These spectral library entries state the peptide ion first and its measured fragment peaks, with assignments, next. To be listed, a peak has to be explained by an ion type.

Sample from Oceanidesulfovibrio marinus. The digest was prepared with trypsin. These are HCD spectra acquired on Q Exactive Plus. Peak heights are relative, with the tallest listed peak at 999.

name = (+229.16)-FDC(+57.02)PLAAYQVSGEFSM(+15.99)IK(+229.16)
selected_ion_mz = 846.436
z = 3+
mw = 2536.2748
mass       I          Ion
--------------------------------
101.071    133        imm(Q)
120.081    137        imm(F)
136.076    999        imm(Y)
187.071    55         int(GE)
207.112    115        int(AY-CO)
228.134    90         int(QV)
230.170    203        tag ion
235.107    145        int(AY)
274.103    85         int(SGE)
292.128    415        int(YQ)
363.166    125        int(AYQ)
376.275    992        y_1
391.197    46         int(YQV)
489.359    465        y_2
492.266    114        b_2
572.398    110        y_3-CH4SO
636.395    162        y_3
652.295    286        b_3
659.430    192        y_4-CH4SO
723.427    305        y_4
806.499    136        y_5-CH4SO
834.437    47         a_5
862.432    245        b_5
870.494    165        y_5
933.469    392        b_6
935.544    45         y_6-CH4SO
992.562    142        y_7-CH4SO
999.536    56         y_6
1004.506   799        b_7
1056.556   168        y_7
1079.592   227        y_8-CH4SO
1143.592   283        y_8
1167.570   221        b_8
1178.663   82         y_9-CH4SO
1242.658   89         y_9
1295.628   153        b_9
1394.696   58         b_10
//
Probability: 99%

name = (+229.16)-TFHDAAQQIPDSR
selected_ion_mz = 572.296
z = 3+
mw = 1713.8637
mass       I          Ion
--------------------------------
101.071    83         imm(Q)
110.072    231        imm(H)
175.119    79         y_1
187.071    23         int(DA)
200.103    33         int(AQ)
213.087    31         int(PD)
230.170    48         tag ion
237.619    53         y_4^2
245.124    35         y_2-NH3
257.124    35         int(QQ)
262.151    999        y_2
308.176    160        b_3^2
328.161    27         int(AQQ)
331.217    30         b_1
365.689    879        b_4^2
377.177    32         y_3
401.208    592        b_5^2
413.214    31         y_7-H2O^2
436.726    248        b_6^2
457.203    54         y_4-NH3
474.230    378        y_4
478.286    152        b_2
500.756    255        b_7^2
555.778    23         b_8-H2O^2
556.272    71         b_8-NH3^2
564.785    187        b_8^2
566.624    26         p-NH3^3
566.960    40         p-NH3^3 iso1
587.311    137        y_5
615.344    54         b_3
697.365    23         y_6-H2O
698.349    47         y_6-NH3
715.373    140        y_6
730.372    93         b_4
801.408    71         b_5
826.406    59         y_7-NH3
843.432    88         y_7
872.447    97         b_6
914.469    93         y_8
985.506    36         y_9
1000.504   30         b_7
//
Probability: 99%